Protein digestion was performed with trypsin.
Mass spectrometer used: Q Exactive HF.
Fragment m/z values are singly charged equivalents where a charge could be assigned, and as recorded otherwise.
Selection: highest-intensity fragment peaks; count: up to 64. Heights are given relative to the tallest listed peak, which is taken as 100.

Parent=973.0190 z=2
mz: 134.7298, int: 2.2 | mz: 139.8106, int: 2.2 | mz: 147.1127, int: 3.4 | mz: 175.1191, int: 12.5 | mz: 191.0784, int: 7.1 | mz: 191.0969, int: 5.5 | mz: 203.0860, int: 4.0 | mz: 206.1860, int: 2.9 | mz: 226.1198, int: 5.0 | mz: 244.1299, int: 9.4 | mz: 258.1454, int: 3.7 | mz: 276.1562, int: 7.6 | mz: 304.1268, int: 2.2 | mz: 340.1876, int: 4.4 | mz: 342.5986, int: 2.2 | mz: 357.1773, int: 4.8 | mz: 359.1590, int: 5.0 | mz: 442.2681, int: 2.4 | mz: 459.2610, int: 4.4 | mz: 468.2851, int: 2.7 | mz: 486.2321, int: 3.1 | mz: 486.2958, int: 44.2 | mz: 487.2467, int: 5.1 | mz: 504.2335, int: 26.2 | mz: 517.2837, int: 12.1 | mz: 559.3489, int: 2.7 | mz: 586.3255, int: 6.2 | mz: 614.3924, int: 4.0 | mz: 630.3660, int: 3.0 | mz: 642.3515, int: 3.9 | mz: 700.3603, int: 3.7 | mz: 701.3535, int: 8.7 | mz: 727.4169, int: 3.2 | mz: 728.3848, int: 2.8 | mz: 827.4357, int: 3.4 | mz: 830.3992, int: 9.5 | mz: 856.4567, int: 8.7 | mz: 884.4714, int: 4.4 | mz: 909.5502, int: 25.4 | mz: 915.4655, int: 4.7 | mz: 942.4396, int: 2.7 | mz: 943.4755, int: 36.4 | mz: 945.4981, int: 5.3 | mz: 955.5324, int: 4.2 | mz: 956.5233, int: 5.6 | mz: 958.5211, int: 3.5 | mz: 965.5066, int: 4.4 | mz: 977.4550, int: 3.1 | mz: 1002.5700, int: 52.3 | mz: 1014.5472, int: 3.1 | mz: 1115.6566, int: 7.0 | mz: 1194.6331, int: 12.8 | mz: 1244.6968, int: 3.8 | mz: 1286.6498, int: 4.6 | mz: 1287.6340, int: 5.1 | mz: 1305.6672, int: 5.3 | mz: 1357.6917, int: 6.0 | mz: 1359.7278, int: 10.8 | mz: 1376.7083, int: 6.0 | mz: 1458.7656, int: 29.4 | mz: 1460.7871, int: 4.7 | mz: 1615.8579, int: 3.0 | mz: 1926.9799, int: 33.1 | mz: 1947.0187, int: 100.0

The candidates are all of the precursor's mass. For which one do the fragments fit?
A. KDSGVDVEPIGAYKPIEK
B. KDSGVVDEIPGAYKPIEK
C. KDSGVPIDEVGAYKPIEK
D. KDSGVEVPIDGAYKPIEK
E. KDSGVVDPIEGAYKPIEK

Option: B; peptide: KDSGVVDEIPGAYKPIEK. b and y ions with a match: 11 for A, 14 for B, 7 for C, 7 for D and 11 for E.

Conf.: firm, 99%
Annotated peaks: 147.1127 -> y(1) | 226.1198 -> b(2)-H2O | 244.1299 -> b(2) | 258.1454 -> y(2)-H2O | 276.1562 -> y(2) | 340.1876 -> internal-EIP | 359.1590 -> internal-DSGV | 459.2610 -> a(5) | 468.2851 -> y(4)-H2O | 486.2958 -> y(4) | 487.2467 -> b(5) | 517.2837 -> internal-PGAYK | 586.3255 -> b(6) | 614.3924 -> y(5) | 701.3535 -> b(7) | 830.3992 -> b(8) | 943.4755 -> b(9) | 1002.5700 -> y(9) | 1115.6566 -> y(10) | 1244.6968 -> y(11) | 1359.7278 -> y(12)